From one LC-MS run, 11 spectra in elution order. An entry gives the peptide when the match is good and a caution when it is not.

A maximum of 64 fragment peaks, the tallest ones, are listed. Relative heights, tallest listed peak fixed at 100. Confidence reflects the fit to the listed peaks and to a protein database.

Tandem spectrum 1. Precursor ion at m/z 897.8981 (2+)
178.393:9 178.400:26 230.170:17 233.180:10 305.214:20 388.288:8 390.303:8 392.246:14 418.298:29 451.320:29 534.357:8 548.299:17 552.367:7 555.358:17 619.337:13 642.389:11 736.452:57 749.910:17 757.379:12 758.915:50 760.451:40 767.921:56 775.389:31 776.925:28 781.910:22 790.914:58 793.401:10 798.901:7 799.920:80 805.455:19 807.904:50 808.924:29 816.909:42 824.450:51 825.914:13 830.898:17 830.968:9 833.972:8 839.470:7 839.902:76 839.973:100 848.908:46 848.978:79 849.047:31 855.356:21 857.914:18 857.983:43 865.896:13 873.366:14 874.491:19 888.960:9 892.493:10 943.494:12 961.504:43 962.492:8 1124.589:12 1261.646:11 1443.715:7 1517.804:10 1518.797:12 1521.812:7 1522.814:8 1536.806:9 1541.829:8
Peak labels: 305.214 -> whole tag, 392.246 -> b1, 451.320 -> y1, 534.357 -> y2-CH4SO, 548.299 -> b3-H3PO4, 619.337 -> b4-H3PO4, 760.451 -> y4-CH4SO, 824.450 -> y4, 848.908 -> parent-H3PO4++, 865.896 -> parent-CH4SO++, 873.366 -> b6-H3PO4
Interpretation: [TMTpro]-SSS[Phospho]ASS[Phospho]PEM[Oxidation]K[TMTpro] (tentative); else [TMTpro]-SS[Phospho]SASS[Phospho]PEM[Oxidation]K[TMTpro] (doubtful); else [TMTpro]-SSSAS[Phospho]S[Phospho]PEM[Oxidation]K[TMTpro] (doubtful); else [TMTpro]-SSS[Phospho]AS[Phospho]SPEM[Oxidation]K[TMTpro] (doubtful)

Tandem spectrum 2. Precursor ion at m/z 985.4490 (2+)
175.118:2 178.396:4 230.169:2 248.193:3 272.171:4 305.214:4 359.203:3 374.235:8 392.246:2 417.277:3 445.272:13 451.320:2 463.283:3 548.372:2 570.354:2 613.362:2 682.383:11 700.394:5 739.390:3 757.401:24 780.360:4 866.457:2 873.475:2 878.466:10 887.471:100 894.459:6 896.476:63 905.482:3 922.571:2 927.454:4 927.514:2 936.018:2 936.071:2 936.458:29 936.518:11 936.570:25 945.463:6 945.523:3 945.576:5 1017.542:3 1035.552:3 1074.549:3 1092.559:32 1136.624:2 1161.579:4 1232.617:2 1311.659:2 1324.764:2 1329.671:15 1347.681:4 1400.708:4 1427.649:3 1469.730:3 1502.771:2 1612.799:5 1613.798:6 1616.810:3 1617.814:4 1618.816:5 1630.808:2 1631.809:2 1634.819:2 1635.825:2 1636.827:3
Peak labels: 175.118 -> y1, 272.171 -> y2, 305.214 -> whole tag, 359.203 -> y3, 445.272 -> b2-H3PO4, 613.362 -> b4-H3PO4, 739.390 -> y7-H2O, 757.401 -> y7, 780.360 -> b5-H3PO4, 894.459 -> y8, 936.458 -> parent-H3PO4++, 1074.549 -> y10-H2O, 1092.559 -> y10, 1161.579 -> y11-H3PO4, 1232.617 -> y12-H3PO4, 1329.671 -> y13-H3PO4, 1400.708 -> y14-H3PO4, 1427.649 -> y13
Interpretation: [TMTpro]-S[Phospho]APAS[Phospho]PTHPGLMSPR (fairly confident)

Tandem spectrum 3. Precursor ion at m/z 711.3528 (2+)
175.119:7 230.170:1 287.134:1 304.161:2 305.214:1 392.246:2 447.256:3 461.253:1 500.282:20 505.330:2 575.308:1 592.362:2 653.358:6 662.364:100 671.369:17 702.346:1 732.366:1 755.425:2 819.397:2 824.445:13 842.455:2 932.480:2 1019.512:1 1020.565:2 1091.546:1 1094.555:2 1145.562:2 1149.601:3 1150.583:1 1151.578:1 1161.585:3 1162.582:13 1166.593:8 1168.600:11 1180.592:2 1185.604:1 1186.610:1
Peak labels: 175.119 -> y1, 287.134 -> y2-NH3, 304.161 -> y2, 305.214 -> whole tag, 392.246 -> b1, 500.282 -> y4, 505.330 -> b2, 592.362 -> b3, 662.364 -> parent-H3PO4++, 702.346 -> parent-H2O++, 732.366 -> y6-H3PO4, 755.425 -> b4, 819.397 -> y7-H3PO4, 824.445 -> b5-H3PO4, 932.480 -> y8-H3PO4, 1020.565 -> b7-H3PO4, 1149.601 -> b8-H3PO4
Interpretation: [TMTpro]-SLSYS[Phospho]PVER (confident)

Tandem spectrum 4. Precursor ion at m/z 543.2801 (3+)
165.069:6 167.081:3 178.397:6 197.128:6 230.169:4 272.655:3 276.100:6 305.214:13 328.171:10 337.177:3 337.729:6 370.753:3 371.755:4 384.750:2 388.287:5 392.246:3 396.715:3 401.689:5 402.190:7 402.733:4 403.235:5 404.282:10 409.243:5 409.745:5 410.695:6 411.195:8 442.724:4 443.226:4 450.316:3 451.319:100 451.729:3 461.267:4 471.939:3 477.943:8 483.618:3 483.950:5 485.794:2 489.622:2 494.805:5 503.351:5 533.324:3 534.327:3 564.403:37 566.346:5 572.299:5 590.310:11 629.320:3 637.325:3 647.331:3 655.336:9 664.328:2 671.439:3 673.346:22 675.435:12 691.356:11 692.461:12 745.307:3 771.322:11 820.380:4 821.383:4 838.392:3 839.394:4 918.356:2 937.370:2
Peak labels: 276.100 -> M[Oxidation]Q internal, 305.214 -> whole tag, 392.246 -> b1, 451.319 -> y1, 461.267 -> b2-H3PO4, 564.403 -> y2, 590.310 -> b3-H3PO4, 675.435 -> y3-NH3, 691.356 -> b4-H3PO4, 692.461 -> y3, 771.322 -> b4-H2O, 838.392 -> b5-H3PO4, 918.356 -> b5-H2O
Interpretation: [TMTpro]-SS[Phospho]ETM[Oxidation]QLK[TMTpro] (fairly confident)

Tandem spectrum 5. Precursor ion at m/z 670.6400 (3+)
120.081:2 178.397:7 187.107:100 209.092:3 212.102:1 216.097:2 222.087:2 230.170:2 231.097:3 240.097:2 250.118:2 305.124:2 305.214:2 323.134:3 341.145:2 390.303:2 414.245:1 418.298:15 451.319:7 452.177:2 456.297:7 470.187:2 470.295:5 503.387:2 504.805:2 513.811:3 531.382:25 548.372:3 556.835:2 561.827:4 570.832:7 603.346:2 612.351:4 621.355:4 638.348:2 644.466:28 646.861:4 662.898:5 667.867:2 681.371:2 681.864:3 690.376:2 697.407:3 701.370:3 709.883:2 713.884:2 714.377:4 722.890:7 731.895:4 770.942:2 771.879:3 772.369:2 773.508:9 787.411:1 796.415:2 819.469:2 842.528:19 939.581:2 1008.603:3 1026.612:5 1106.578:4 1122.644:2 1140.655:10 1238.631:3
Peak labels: 187.107 -> y2, 216.097 -> NT internal, 231.097 -> TE internal, 305.214 -> whole tag, 390.303 -> a1, 418.298 -> b1, 503.387 -> a2, 531.382 -> b2, 644.466 -> b3, 773.508 -> b4, 842.528 -> b5-H3PO4, 939.581 -> b6-H3PO4, 1026.612 -> b7-H3PO4, 1106.578 -> b7-H2O, 1140.655 -> b8-H3PO4, 1238.631 -> b8
Interpretation: [TMTpro]-LIIES[Phospho]PSNTSS[Phospho]TEPA (tentative); else [TMTpro]-LIIES[Phospho]PSNTS[Phospho]STEPA (doubtful); else [TMTpro]-LIIES[Phospho]PSNTSST[Phospho]EPA (doubtful)

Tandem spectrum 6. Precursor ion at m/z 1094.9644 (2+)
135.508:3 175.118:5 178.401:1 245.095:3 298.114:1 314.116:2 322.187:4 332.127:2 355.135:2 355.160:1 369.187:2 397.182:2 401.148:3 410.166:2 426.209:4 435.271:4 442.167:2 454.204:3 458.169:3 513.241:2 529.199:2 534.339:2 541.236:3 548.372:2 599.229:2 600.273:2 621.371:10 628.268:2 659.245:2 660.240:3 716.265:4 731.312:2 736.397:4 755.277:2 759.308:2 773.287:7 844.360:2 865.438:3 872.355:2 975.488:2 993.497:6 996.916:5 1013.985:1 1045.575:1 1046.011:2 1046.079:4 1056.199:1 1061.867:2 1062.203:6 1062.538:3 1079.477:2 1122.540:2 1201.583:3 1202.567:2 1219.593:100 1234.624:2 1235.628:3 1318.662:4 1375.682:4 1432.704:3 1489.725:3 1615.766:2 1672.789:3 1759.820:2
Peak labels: 175.118 -> y1, 245.095 -> b2, 314.116 -> b3-H2O, 322.187 -> y2, 332.127 -> b3, 355.160 -> PEQ internal, 401.148 -> b4-H2O, 435.271 -> y3, 458.169 -> b5-H2O, 534.339 -> y4, 599.229 -> PEQED internal, 621.371 -> y5, 659.245 -> b8-H3PO4, 716.265 -> b9-H3PO4, 736.397 -> y6, 773.287 -> b10-H3PO4, 865.438 -> y7, 872.355 -> b11-H3PO4, 975.488 -> y8-H2O, 993.497 -> y8, 1122.540 -> y9, 1201.583 -> y10-H2O, 1202.567 -> y10-NH3, 1219.593 -> y10, 1318.662 -> y11, 1375.682 -> y12, 1432.704 -> y13, 1489.725 -> y14, 1615.766 -> y16-H3PO4, 1672.789 -> y17-H3PO4, 1759.820 -> y18-H3PO4
Interpretation: [Acetyl]-AMSSGGS[Phospho]GGGVPEQEDSVLFR (leaning); else [Acetyl]-AMSS[Phospho]GGSGGGVPEQEDSVLFR (doubtful)

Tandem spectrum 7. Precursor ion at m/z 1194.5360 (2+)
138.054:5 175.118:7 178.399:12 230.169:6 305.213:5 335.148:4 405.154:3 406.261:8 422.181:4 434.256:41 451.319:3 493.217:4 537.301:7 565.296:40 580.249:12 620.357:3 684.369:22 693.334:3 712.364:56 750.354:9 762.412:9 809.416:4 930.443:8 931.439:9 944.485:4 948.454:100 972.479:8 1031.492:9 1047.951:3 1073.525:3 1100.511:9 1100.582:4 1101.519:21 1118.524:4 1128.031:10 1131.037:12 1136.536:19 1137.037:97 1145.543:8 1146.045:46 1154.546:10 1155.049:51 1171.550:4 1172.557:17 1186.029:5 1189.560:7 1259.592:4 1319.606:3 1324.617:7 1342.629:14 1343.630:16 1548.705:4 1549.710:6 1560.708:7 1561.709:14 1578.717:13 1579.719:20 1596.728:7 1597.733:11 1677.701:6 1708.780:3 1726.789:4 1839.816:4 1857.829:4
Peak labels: 175.118 -> y1, 305.213 -> whole tag, 335.148 -> y2, 405.154 -> y3-NH3, 406.261 -> a1, 422.181 -> y3, 434.256 -> b1, 493.217 -> y4, 537.301 -> a2, 565.296 -> b2, 580.249 -> y5, 684.369 -> a3, 693.334 -> y6, 712.364 -> b3, 750.354 -> y7, 809.416 -> b4, 930.443 -> y9-H2O, 931.439 -> y9-H2O iso1, 944.485 -> a5, 948.454 -> y9, 972.479 -> b5, 1031.492 -> y10-H3PO4, 1073.525 -> a6, 1101.519 -> b6, 1118.524 -> y11-H3PO4, 1145.543 -> parent-H3PO4++, 1154.546 -> b7-H2O, 1172.557 -> b7, 1189.560 -> y12-H3PO4, 1259.592 -> b8, 1342.629 -> b9-H3PO4, 1343.630 -> b9-H3PO4 iso1, 1578.717 -> y15-H3PO4, 1579.719 -> y15-H3PO4 iso1, 1677.701 -> b12-H2O
Interpretation: [TMTpro]-EMFPYEAST[Phospho]PTGISASC[Carbamidomethyl]R (confident)

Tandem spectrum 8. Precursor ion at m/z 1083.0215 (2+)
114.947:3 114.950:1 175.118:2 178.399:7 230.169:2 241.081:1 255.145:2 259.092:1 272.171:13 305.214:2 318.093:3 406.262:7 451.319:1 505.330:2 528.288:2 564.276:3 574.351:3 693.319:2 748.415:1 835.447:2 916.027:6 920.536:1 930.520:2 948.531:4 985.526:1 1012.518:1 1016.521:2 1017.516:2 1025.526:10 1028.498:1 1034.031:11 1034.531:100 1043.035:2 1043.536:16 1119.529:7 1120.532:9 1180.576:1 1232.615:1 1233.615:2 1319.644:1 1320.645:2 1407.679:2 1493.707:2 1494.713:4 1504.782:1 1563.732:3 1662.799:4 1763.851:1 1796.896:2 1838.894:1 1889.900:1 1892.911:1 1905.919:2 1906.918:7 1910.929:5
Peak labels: 175.118 -> y1, 255.145 -> y2-NH3, 272.171 -> y2, 305.214 -> whole tag, 406.262 -> b1, 505.330 -> b2, 564.276 -> y4, 574.351 -> b3-H3PO4, 693.319 -> y5, 748.415 -> b5-H3PO4, 835.447 -> b6-H3PO4, 948.531 -> b7-H3PO4, 1028.498 -> b7-H2O, 1034.031 -> parent-H3PO4++, 1119.529 -> y9, 1120.532 -> y9 iso1, 1232.615 -> y10, 1233.615 -> y10 iso1, 1319.644 -> y11, 1320.645 -> y11 iso1, 1493.707 -> y13
Interpretation: [TMTpro]-TVS[Phospho]SSSLPSLEEYEPR (fairly confident)

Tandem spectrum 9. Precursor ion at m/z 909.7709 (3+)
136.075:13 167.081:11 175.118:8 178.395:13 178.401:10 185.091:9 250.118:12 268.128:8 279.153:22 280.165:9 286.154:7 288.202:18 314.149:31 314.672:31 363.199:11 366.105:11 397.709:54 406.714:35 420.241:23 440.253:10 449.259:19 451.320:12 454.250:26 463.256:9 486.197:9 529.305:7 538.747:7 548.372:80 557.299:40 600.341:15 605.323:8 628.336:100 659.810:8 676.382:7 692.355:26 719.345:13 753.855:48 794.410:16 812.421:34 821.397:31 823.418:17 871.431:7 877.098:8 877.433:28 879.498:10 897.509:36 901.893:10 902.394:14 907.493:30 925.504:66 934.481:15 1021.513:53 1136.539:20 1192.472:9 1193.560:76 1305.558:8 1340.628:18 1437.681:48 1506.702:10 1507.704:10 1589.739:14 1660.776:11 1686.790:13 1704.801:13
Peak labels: 167.081 -> PS-H2O internal, 175.118 -> y1, 185.091 -> PS internal, 279.153 -> b2++, 288.202 -> y2, 314.672 -> b3++, 363.199 -> b4++, 366.105 -> PTS[Phospho] internal, 397.709 -> b5-H2O++, 406.714 -> b5++, 420.241 -> b1, 454.250 -> b6-H2O++, 463.256 -> b6++, 529.305 -> a2, 557.299 -> b2, 600.341 -> a3, 605.323 -> y5, 628.336 -> b3, 692.355 -> y6, 719.345 -> y13++, 753.855 -> y14-H3PO4++, 794.410 -> b5-H2O, 812.421 -> b5, 821.397 -> y7, 877.098 -> parent-H3PO4+++, 897.509 -> a6, 901.893 -> y16++, 902.394 -> y16++ iso1, 907.493 -> b6-H2O, 925.504 -> b6, 934.481 -> y8, 1021.513 -> y9, 1136.539 -> y10, 1193.560 -> y11, 1340.628 -> y12, 1437.681 -> y13, 1506.702 -> y14-H3PO4, 1507.704 -> y14-H3PO4 iso1, 1704.801 -> y16-H3PO4
Interpretation: [TMTpro]-DHAPSIPTS[Phospho]PFGDSLESSTELR (fairly confident)

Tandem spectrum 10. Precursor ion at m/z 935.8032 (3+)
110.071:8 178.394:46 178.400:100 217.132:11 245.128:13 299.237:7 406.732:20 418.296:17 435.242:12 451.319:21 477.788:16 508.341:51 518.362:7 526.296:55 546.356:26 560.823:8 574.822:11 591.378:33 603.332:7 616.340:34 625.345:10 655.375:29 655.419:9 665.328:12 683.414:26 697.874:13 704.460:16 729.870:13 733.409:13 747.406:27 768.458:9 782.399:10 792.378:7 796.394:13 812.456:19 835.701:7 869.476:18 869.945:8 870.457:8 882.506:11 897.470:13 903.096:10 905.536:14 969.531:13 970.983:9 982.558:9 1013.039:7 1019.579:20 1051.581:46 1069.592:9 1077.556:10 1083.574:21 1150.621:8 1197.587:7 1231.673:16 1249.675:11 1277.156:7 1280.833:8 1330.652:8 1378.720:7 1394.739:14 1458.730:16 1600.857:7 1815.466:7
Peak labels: 110.071 -> imm(H), 217.132 -> PF-CO internal, 245.128 -> PF internal, 406.732 -> b5++, 418.296 -> b1, 435.242 -> b6++, 451.319 -> y1, 508.341 -> y2, 518.362 -> a3, 526.296 -> b8-H3PO4++, 546.356 -> b3, 574.822 -> b9-H3PO4++, 591.378 -> y3-CH4SO, 625.345 -> b10-H3PO4++, 655.375 -> y3, 655.419 -> a4, 665.328 -> b10-H2O++, 683.414 -> b4, 697.874 -> y10-CH4SO++, 704.460 -> y4-CH4SO, 729.870 -> y10++, 747.406 -> b12-H3PO4++, 768.458 -> y4, 796.394 -> b12++, 812.456 -> b5, 869.476 -> b6, 869.945 -> b14-H3PO4++, 882.506 -> y5, 905.536 -> y6-CH4SO, 969.531 -> y6, 982.558 -> b7, 1019.579 -> y7-CH4SO, 1051.581 -> b8-H3PO4, 1083.574 -> y7, 1150.621 -> y8-CH4SO, 1197.587 -> y8-NH3, 1249.675 -> b10-H3PO4, 1394.739 -> y10-CH4SO, 1458.730 -> y10
Interpretation: [TMTpro]-LGAHEGLS[Phospho]PTPFMNSNLM[Oxidation]GK[TMTpro] (confident)

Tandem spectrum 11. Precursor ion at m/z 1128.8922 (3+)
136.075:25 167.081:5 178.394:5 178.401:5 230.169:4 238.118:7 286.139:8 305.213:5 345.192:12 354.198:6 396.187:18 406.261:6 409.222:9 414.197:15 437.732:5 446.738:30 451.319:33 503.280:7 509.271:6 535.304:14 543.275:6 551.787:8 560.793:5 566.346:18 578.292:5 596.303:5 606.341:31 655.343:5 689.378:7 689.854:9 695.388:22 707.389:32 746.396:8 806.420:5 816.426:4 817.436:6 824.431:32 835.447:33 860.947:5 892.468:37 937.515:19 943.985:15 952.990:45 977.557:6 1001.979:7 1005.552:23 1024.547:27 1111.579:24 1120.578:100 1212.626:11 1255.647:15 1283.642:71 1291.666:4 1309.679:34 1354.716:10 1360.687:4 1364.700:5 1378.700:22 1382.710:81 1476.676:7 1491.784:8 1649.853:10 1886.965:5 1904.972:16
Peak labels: 136.075 -> imm(Y), 286.139 -> GLD internal, 305.213 -> whole tag, 406.261 -> b1, 414.197 -> QGLD internal, 451.319 -> y1, 535.304 -> b2, 566.346 -> y2, 606.341 -> b3, 655.343 -> y9++, 689.378 -> b4-H2O, 689.854 -> y10-H3PO4++, 695.388 -> y3, 707.389 -> b4, 746.396 -> y11-H3PO4++, 806.420 -> y4-H2O, 817.436 -> b5-H2O, 824.431 -> y4, 835.447 -> b5, 860.947 -> y14-H3PO4++, 892.468 -> b6, 937.515 -> y5, 952.990 -> y16-H3PO4++, 977.557 -> a7, 1001.979 -> y16++, 1005.552 -> b7, 1024.547 -> y6, 1111.579 -> y7, 1120.578 -> b8, 1212.626 -> y8, 1255.647 -> a9, 1283.642 -> b9, 1291.666 -> y9-H2O, 1309.679 -> y9, 1354.716 -> a10, 1364.700 -> b10-H2O, 1378.700 -> y10-H3PO4, 1382.710 -> b10, 1476.676 -> y10, 1491.784 -> y11-H3PO4, 1649.853 -> y13-H3PO4, 1904.972 -> y16-H3PO4
Interpretation: [TMTpro]-TEATQGLDYVPSAGTIS[Phospho]PTSSLEEDK[TMTpro] (confident)

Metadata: The analysed material came from Homo sapiens. Experimental condition: extract: phosphopeptide enrichment (Fe-NTA). Proteins were subjected to digestion with trypsin. Instrument and fragmentation method: Orbitrap Fusion Lumos, HCD.